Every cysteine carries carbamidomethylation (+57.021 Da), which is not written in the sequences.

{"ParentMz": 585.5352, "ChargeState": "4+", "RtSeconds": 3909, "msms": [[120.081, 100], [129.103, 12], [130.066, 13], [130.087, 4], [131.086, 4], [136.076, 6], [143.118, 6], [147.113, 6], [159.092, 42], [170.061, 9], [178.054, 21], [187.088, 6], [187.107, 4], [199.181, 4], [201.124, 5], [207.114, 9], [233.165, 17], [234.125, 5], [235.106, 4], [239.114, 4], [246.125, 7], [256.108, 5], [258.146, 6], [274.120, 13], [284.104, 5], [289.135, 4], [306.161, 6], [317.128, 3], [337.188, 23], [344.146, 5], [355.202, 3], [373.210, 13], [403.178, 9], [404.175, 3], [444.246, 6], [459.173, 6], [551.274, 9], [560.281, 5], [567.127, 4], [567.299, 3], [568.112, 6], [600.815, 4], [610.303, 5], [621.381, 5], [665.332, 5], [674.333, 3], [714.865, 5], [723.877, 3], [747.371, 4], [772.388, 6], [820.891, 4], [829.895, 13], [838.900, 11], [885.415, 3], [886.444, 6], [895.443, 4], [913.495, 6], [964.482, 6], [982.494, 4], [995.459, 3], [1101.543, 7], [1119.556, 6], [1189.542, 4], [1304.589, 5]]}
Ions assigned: -
Best candidate: none found
Observed mass: 2338.112 Da

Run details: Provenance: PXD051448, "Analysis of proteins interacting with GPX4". The analysed material came from Homo sapiens. The study identifies proteins that interact with GPX4. A375 and 293T cells were infected with lentivirus encoding Flag-GPX4 or empty vector, and Flag-tagged complexes were enriched with anti-Flag magnetic beads and analysed by LC-MS/MS, with the empty vector as pull-down control in each cell line. Experimental condition: strain: A375; material: cell lysate; genotype: empty vector; extract: anti-Flag immunoprecipitation. Proteolysis: trypsin. Fragmentation by HCD; spectra measured on LTQ Orbitrap.